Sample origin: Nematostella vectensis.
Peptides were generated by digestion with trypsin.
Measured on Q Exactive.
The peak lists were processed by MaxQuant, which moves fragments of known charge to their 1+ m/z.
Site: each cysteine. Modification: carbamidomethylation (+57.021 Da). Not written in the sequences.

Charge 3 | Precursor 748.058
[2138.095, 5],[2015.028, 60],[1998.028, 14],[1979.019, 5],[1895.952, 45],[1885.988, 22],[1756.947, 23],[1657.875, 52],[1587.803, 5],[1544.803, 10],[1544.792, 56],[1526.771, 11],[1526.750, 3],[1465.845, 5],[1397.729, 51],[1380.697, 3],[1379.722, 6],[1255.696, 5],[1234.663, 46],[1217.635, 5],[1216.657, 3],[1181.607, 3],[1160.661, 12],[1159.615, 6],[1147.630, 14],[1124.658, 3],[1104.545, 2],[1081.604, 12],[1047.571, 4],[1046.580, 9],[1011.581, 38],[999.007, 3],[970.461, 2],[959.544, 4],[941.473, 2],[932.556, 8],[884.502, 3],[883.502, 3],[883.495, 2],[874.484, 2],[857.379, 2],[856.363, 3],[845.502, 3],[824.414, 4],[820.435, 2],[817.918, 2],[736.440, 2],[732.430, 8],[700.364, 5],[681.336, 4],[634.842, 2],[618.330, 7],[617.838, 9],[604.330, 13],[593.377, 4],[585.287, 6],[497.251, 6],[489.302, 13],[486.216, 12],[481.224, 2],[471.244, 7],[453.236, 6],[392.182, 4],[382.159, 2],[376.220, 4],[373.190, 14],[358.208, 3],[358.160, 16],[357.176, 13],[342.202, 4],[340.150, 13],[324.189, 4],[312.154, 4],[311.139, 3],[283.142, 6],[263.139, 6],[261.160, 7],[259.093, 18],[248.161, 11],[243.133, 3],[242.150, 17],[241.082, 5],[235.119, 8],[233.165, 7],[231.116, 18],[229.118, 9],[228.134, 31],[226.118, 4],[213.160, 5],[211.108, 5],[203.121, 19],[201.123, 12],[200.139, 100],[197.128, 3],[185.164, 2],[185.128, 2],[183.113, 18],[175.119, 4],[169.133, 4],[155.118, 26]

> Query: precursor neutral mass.
Take the m/z, subtract 1.00728, multiply what remains by 3, and you get 2241.152 Da.

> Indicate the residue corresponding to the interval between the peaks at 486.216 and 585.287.
The distance between the peaks is 99.071, which fits the residue mass of valine (V), 99.068.

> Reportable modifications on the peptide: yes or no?
No modification to report.

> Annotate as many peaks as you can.
248.161 -> y2 | 376.220 -> y3 | 489.302 -> y4 | 604.330 -> y5 | 732.430 -> y6 | 845.502 -> y7 | 959.544 -> y8 | 1046.580 -> y9 | 1147.630 -> y10 | 1234.663 -> y11 | 617.838 -> y11++ | 1397.729 -> y12 | 1544.792 -> y13 | 1657.875 -> y14 | 1756.947 -> y15 | 1885.988 -> y16 | 2015.028 -> y17 | 228.134 -> b2 | 357.176 -> b3 | 486.216 -> b4 | 585.287 -> b5 | 358.208 -> y3-H2O | 1216.657 -> y11-H2O | 1217.635 -> y11-NH3 | 1379.722 -> y12-H2O | 1380.697 -> y12-NH3 | 1526.771 -> y13-H2O | 820.435 -> y14-H2O++ | 999.007 -> y17-H2O++ | 211.108 -> b2-NH3 | 340.150 -> b3-NH3 | 681.336 -> b6-NH3 | 200.139 -> a2 | 185.164 -> internal VL-CO | 201.123 -> internal EV-CO | 213.160 -> internal VL | 229.118 -> internal EV | 233.165 -> internal LF-CO | 241.082 -> internal EE-H2O | 242.150 -> internal LQ | 243.133 -> internal IE | 259.093 -> internal EE | 261.160 -> internal LF | 283.142 -> internal FY-CO | 311.139 -> internal FY | 324.189 -> internal EVL-H2O | 342.202 -> internal EVL | 358.160 -> internal EEV | 471.244 -> internal IEEV

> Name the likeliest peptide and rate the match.
NIEEVLFYSTSNLKDLQTK
Certainty: 99%

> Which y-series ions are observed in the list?
y2, y3, y4, y5, y6, y7, y8, y9, y10, y11, y12, y13, y14, y15, y16 and y17.

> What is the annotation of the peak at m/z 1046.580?
Ion y9 is the peak at m/z 1046.580: the last 9 residues (SNLKDLQTK), charge 1+.

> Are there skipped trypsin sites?
missed=1; after K14.